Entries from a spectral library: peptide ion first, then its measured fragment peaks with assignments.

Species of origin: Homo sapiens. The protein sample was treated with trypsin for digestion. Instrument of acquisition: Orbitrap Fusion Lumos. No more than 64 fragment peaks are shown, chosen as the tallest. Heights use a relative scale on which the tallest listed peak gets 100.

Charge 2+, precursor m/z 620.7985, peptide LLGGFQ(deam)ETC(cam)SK
[120.081, 6] (imm(F))
[122.200, 2]
[129.102, 2] (y1-H2O)
[147.113, 3] (y1)
[199.112, 2]
[199.181, 79] (a2)
[227.176, 21] (b2)
[228.135, 3] (int. LGG)
[234.146, 3] (y2)
[235.112, 3]
[277.119, 2] (int. FQ(deam))
[347.210, 3]
[375.204, 3] (int. LGGF)
[394.178, 9] (y3)
[401.570, 2]
[495.226, 16] (y4)
[569.247, 4]
[569.755, 3]
[612.329, 4]
[624.268, 11] (y5)
[712.470, 3]
[735.319, 3]
[753.311, 12] (y6)
[900.386, 8] (y7)
[957.404, 12] (y8)
[996.408, 5] (y9-H2O)
[1013.437, 10]
[1014.425, 100] (y9)
[1029.628, 3]
[1127.510, 10] (y10)
ID confidence: firm

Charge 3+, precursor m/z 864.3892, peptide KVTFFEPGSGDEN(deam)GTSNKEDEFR
[103.278, 5]
[103.286, 5]
[120.081, 13] (imm(F))
[121.077, 12]
[129.094, 7]
[129.103, 74]
[140.781, 6]
[144.257, 7]
[161.460, 7]
[162.079, 7]
[175.120, 12] (y1)
[177.294, 8]
[178.639, 8]
[183.150, 11]
[185.128, 8]
[202.083, 10] (int. SN)
[221.129, 16] (int. TF-CO)
[228.172, 13] (b2)
[249.124, 24] (int. TF)
[267.181, 10]
[277.119, 17] (int. FE)
[295.145, 9] (int. FF)
[322.188, 39] (y2)
[324.428, 8]
[414.164, 25] (int. PGSGD)
[451.232, 27] (y3)
[510.513, 8]
[512.737, 11] (y8^2)
[543.217, 11]
[563.766, 10]
[566.263, 15] (y4)
[591.779, 26] (y10^2)
[592.273, 18]
[623.360, 14] (b5)
[658.237, 34]
[695.300, 26] (y5)
[701.350, 10]
[713.815, 13] (y12^2)
[714.304, 11]
[752.404, 35] (b6)
[815.609, 9]
[823.387, 8] (y6)
[824.377, 9]
[832.443, 16] (b7-NH3)
[847.458, 11]
[858.735, 18] (precursor-NH3^3)
[859.057, 17]
[902.391, 11]
[911.387, 31] (y17-H2O^2)
[920.391, 100] (y17^2)
[937.442, 12] (y7)
[975.909, 14] (y18-H2O^2)
[976.393, 20] (y18-NH3^2)
[1024.470, 24] (y8)
[1125.518, 13] (y9)
[1165.535, 13] (b11)
[1182.532, 77] (y10)
[1183.005, 19]
[1297.566, 30] (y11)
[1315.684, 13]
[1839.780, 16] (y17)
ID confidence: firm

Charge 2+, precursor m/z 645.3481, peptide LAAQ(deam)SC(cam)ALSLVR
[115.087, 3] (int. AA-CO)
[129.103, 3]
[143.082, 7] (int. AA)
[157.134, 37] (a2)
[159.093, 2]
[173.093, 8] (int. AQ(deam)-CO)
[175.120, 16] (y1)
[178.319, 2]
[183.077, 3]
[185.129, 72] (b2)
[200.104, 6]
[201.088, 17] (int. AQ(deam))
[211.145, 4]
[248.071, 3] (int. SC(cam))
[256.167, 28] (b3)
[270.110, 2] (int. AQ(deam)S-H2O)
[272.126, 6] (int. AAQ(deam))
[273.194, 3]
[274.189, 9] (y2)
[287.137, 2]
[288.121, 4] (int. AQ(deam)S)
[314.172, 2]
[319.110, 3] (int. SC(cam)A)
[325.188, 2]
[339.131, 2]
[345.163, 2] (int. C(cam)AL)
[357.215, 5] (a4)
[359.104, 3]
[359.158, 2] (int. AAQ(deam)S)
[385.210, 6] (b4)
[387.274, 9] (y3)
[414.184, 2]
[430.142, 5]
[432.194, 2] (int. SC(cam)AL)
[444.245, 2] (y8-H2O^2)
[453.251, 4] (y8^2)
[454.232, 2] (b5-H2O)
[472.245, 2] (b5)
[474.306, 34] (y4)
[508.766, 4] (y9-H2O^2)
[519.190, 2]
[535.279, 2]
[544.287, 4] (y10-H2O^2)
[553.290, 2] (y10^2)
[579.805, 3] (y11-H2O^2)
[587.391, 29] (y5)
[614.272, 2]
[636.344, 2] (precursor-H2O^2)
[658.429, 39] (y6)
[703.314, 3] (b7)
[718.347, 2]
[809.437, 5]
[811.398, 4]
[818.459, 43] (y7)
[887.482, 4] (y8-H2O)
[905.492, 100] (y8)
[1016.525, 8]
[1033.538, 2]
[1034.535, 48] (y9)
[1087.566, 4] (y10-H2O)
[1104.583, 2]
[1105.572, 63] (y10)
[1158.601, 2] (y11-H2O)
[1176.608, 18] (y11)
ID confidence: firm

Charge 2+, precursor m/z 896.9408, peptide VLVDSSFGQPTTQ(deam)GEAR
[122.226, 4]
[129.482, 5]
[136.077, 7]
[140.488, 5]
[145.111, 6]
[160.132, 5]
[161.091, 7]
[175.119, 11] (y1)
[178.319, 11]
[185.165, 33] (a2)
[190.817, 5]
[213.161, 48] (b2)
[234.993, 6]
[246.158, 13] (y2)
[310.112, 7]
[312.231, 8] (b3)
[318.473, 7]
[432.224, 10] (y4)
[448.283, 7]
[484.251, 7]
[501.271, 9]
[558.492, 8]
[565.268, 30]
[662.318, 11] (y6)
[678.350, 9]
[761.384, 7]
[798.350, 8]
[857.434, 13]
[859.430, 24]
[860.416, 100] (y8)
[921.433, 19]
[970.520, 12]
[988.480, 8] (y9)
[1034.533, 15]
[1045.498, 51] (y10)
[1047.526, 8]
[1192.559, 23] (y11)
[1242.573, 7]
[1279.597, 15] (y12)
[1366.625, 16] (y13)
[1481.663, 29] (y14)
ID confidence: good